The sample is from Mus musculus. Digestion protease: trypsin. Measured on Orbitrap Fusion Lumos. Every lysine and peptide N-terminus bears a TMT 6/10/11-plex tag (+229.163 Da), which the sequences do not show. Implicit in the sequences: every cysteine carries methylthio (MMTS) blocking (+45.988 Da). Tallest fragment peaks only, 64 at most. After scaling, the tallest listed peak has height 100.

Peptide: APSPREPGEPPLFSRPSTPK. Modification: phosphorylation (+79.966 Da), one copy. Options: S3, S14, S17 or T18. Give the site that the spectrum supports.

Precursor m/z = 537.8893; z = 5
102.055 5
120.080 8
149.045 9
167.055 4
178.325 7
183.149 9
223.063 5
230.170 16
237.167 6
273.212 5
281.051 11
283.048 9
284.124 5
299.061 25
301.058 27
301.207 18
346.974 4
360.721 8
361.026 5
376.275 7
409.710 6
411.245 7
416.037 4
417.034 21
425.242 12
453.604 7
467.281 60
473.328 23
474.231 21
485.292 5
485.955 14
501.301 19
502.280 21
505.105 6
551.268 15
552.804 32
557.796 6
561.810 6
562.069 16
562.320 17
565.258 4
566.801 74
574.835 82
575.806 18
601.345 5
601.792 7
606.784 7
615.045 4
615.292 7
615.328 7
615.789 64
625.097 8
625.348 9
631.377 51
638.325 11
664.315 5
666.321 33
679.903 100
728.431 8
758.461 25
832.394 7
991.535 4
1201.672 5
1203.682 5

Site: S3. Peptide: APS(+79.97)PREPGEPPLFSRPSTPK. A fit to y_8^2+ at 574.835, b_9^2+ at 615.789 and y_10^2+ at 679.903 is obtained with S3 and not with S14. With the modification on S3 there is a fit to y_8^2+ at 574.835, b_9^2+ at 615.789 and y_10^2+ at 679.903; with it on S17 there is not. The fragment evidence, y_8^2+ at 574.835, b_9^2+ at 615.789 and y_10^2+ at 679.903, agrees with S3 but not with T18.

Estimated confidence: near certain, 99%
Fragment matches: immonium E 102.055, immonium F 120.080, whole tag 230.170, y_2^2+ 237.167, a_1 273.212, internal EPG 284.124, b_1 301.207, b_5-98^2+ 360.721, y_1 376.275, b_5^2+ 409.710, b_6-98^2+ 425.242, y_10^3+ 453.604, b_3-98 467.281, y_2 473.328, b_6^2+ 474.231, y_11^3+ 485.955, y_7^2+ 501.301, b_8-98^2+ 502.280, b_8^2+ 551.268, b_3 565.258, b_9-98^2+ 566.801, y_8^2+ 574.835, internal PLFSR 601.345, b_9-18^2+ 606.784, b_10-98^2+ 615.328, b_9^2+ 615.789, y_9^2+ 631.377, b_10^2+ 664.315, internal PREPGE 666.321, y_10^2+ 679.903, y_11^2+ 728.431, y_5 758.461